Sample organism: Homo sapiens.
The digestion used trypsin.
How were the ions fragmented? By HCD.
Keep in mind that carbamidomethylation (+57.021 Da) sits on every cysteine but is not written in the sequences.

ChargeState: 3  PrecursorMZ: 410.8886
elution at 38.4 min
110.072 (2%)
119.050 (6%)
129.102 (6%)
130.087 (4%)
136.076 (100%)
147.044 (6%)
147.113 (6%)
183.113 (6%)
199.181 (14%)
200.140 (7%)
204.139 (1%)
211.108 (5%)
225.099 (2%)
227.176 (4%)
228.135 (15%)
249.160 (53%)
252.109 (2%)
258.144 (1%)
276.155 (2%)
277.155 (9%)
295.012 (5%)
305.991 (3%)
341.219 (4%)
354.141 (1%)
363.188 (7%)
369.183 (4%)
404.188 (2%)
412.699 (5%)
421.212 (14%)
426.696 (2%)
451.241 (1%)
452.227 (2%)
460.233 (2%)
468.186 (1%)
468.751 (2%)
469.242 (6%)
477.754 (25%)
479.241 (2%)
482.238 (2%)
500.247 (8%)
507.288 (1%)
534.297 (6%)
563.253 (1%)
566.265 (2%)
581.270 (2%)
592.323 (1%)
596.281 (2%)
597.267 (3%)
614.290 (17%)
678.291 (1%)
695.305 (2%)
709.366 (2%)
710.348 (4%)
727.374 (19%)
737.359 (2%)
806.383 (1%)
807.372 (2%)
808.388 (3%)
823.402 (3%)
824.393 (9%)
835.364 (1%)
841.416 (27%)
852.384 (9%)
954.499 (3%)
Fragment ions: 136.076: Y immonium | 249.160: a2 | 841.416: y7 | 477.754: y8(2+) | 727.374: y6 | 614.290: y5 | 228.135: internal LN | 199.181: internal LL-CO | 421.212: y7(2+) | 277.155: b2 | 824.393: y7-NH3 | 500.247: y4 | 363.188: y3 | 200.140: internal LN-CO | 147.113: y1 | 129.102: y1-H2O | 534.297: y9(2+) | 412.699: y7-NH3(2+) | 130.087: y1-NH3 | 227.176: internal LL | 341.219: internal LLN | 710.348: y6-NH3 | 954.499: y8 | 823.402: y7-H2O | 597.267: y5-NH3 | 110.072: H immonium | 482.238: y4-H2O | 225.099: internal HS | 252.109: internal NH | 709.366: y6-H2O | 276.155: y2 | 468.751: y8-H2O(2+) | 596.281: y5-H2O | 452.227: internal LNHS | 354.141: internal HSE | 468.186: internal NHSE | 258.144: y2-H2O
Possible sequences:
1. YLLNLNHSEK: 99%
PTMs: none | Molecular formula: C55H87N15O17 | Monoisotopic mass: 1229.6404 Da | Precursor mass error: +2.9 ppm | Matched intensity: 83% | Cleavages seen: 9 of 9 | Protein match: UDP-GalNAc:beta-1,3-N-acetylgalactosaminyltransferase 1 (B3GALNT1, O75752) | Taxon: Homo sapiens